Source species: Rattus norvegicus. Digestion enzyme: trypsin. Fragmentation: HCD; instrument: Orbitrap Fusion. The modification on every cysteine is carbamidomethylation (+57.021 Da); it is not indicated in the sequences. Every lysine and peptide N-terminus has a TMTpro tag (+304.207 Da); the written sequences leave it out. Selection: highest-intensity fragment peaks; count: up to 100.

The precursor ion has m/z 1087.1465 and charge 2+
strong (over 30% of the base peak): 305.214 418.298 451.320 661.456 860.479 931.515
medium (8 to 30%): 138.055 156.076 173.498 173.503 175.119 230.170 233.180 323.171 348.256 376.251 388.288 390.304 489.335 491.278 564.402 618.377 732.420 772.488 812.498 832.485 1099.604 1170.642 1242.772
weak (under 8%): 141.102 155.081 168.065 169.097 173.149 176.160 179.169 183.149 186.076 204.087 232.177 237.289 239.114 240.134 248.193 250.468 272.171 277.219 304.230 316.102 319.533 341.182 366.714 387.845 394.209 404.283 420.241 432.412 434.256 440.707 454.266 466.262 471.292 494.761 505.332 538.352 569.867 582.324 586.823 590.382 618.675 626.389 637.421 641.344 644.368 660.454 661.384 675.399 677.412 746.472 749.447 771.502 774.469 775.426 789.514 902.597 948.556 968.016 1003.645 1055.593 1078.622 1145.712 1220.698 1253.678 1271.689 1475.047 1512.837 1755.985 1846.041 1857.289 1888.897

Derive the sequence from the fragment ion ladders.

Precursor: m/z 1087.1465; charge: 2+; neutral mass: 2172.278 Da.

y series, C-terminal end first, starting from the mass of water plus a proton (19.018):
y1 451.320: +432.302 = K(+304.21)
y2 564.402: +113.082 = L/I
y3 661.456: +97.054 = P
y4 789.514: +128.058 = Q
y5 902.597: +113.083 = L/I
y6 1003.645: +101.048 = T
y8 1145.712: +142.067 = perhaps A + A
y9 1242.772: +97.060 = P
y? 1755.985: +513.213 = a gap, not read here
Difference between MH+ and the last y ion: 417.30 = L/I with the terminal +304.21

The b series goes from the N-terminus, and its starting value is a proton (1.007):
b1 418.298: +417.291 = L/I with the terminal +304.21
b2 489.335: +71.037 = A
b3 618.377: +129.042 = E
b4 675.399: +57.022 = G
b5 732.420: +57.021 = G
b6 860.479: +128.059 = Q
b7 931.515: +71.036 = A
b9 1099.604: +168.089 = maybe A + P; order not shown
b10 1170.642: +71.038 = A
b11 1271.689: +101.047 = T
b13 1512.837: +241.148 = maybe L/I + Q; order not shown
Taking water and the last b ion from MH+ leaves 642.44 = a gap, not read here

From b 1099.604, y 1145.712 and the neutral mass: 71.02 = A

matched_peptide = LAEGGQAPAATLQPLK; calculated_mass = 2172.276 Da. The masses do not tell L from I, so that choice is not read from the ladders.

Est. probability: 0.99
Assignments: y3 (661.456), y1 (451.320), b7 (931.515), b6 (860.479), b1 (418.298), intact tag (305.214), b2 (489.335), b3 (618.377), a1 (390.304), a6 (832.485), y9 (1242.772), b5 (732.420), y4-NH3 (772.488), y2 (564.402), b9 (1099.604), b10 (1170.642), b4 (675.399), a3 (590.382), int(PAATLQ) (582.324), int(APA) (240.134), int(PAAT) (341.182), y4 (789.514), y6 (1003.645), y4-H2O (771.502), b13 (1512.837), precursor-NH3^2 (1078.622), y5 (902.597), b11-H2O (1253.678), int(AP-CO) (141.102), b11 (1271.689), y8 (1145.712), int(AP) (169.097), y15 (1755.985), int(PAATL) (454.266)